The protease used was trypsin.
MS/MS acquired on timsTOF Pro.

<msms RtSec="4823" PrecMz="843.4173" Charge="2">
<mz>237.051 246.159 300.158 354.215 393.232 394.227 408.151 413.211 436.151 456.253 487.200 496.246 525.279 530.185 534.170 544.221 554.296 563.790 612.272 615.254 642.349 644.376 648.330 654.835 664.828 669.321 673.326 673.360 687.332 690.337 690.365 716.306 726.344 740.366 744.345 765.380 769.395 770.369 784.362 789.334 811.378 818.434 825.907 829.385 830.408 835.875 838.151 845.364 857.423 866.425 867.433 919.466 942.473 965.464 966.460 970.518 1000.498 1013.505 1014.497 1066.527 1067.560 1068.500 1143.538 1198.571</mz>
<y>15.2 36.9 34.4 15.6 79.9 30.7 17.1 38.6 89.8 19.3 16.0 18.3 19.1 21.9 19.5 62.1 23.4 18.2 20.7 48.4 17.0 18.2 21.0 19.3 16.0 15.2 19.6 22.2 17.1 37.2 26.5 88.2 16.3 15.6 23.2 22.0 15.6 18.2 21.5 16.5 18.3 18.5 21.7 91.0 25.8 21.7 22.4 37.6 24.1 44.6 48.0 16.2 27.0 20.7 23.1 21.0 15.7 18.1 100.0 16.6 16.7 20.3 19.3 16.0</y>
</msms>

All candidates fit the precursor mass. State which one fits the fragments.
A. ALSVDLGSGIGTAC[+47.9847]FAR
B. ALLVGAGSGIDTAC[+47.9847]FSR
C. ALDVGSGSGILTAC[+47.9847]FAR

C. b and y ions matched: 6 for A, 0 for B and 14 for C.

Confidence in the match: good
Fragment assignments:
| m/z | ion |
|---|---|
| 246.159 | y2 |
| 393.232 | y3 |
| 544.221 | y4 |
| 615.254 | y5 |
| 716.306 | y6 |
| 829.385 | y7 |
| 942.473 | y8 |
| 1143.538 | y11 |
| 300.158 | b3 |
| 456.253 | b5 |
| 687.332 | b8 |
| 744.345 | b9 |
| 857.423 | b10 |
| 970.518 | b11 |
| 811.378 | y7-H2O |
| 1068.500 | y10-H2O |
| 669.321 | b8-H2O |
| 726.344 | b9-H2O |